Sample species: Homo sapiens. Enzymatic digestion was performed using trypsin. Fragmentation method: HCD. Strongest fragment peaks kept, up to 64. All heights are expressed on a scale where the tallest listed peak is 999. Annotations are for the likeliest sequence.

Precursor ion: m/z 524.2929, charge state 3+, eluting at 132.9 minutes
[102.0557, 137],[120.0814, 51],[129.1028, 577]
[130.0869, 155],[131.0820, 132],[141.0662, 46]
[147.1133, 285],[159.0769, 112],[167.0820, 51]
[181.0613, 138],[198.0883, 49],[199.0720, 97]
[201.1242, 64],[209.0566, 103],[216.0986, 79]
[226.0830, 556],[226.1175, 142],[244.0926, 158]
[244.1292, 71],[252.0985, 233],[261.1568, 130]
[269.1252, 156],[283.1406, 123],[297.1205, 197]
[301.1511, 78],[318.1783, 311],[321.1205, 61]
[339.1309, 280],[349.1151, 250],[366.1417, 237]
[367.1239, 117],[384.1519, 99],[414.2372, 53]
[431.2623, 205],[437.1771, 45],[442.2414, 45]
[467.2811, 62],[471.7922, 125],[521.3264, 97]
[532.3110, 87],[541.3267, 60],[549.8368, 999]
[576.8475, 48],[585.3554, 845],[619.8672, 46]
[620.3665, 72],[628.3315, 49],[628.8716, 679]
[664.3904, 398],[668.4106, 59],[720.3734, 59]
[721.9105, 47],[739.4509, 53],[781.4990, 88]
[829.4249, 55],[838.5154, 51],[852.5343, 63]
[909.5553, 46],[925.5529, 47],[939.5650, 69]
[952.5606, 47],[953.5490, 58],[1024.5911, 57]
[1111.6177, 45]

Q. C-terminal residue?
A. Lysine (K).

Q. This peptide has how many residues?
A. Residues: 15.

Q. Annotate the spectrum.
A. 147.1133 = y1; 261.1568 = y2; 131.0820 = y2^2; 318.1783 = y3; 431.2623 = y4; 471.7922 = y8^2; 521.3264 = y9^2; 549.8368 = y10^2; 585.3554 = y11^2; 628.8716 = y12^2; 664.3904 = y13^2; 244.0926 = b2; 129.1028 = y1-H2O; 130.0869 = y1-NH3; 244.1292 = y2-NH3; 301.1511 = y3-NH3; 414.2372 = y4-NH3; 925.5529 = y8-NH3; 541.3267 = y10-NH3^2; 576.8475 = y11-NH3^2; 619.8672 = y12-H2O^2; 226.0830 = b2-H2O; 297.1205 = b3-H2O; 384.1519 = b4-H2O; 102.0557 = a1; 216.0986 = a2; 141.0662 = internal AS-H2O; 159.0769 = internal AS; 442.2414 = internal GVER

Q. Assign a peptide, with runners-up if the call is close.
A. ENASAGVERLLLGNK
ID confidence: 0.99
Other possibilities: n/a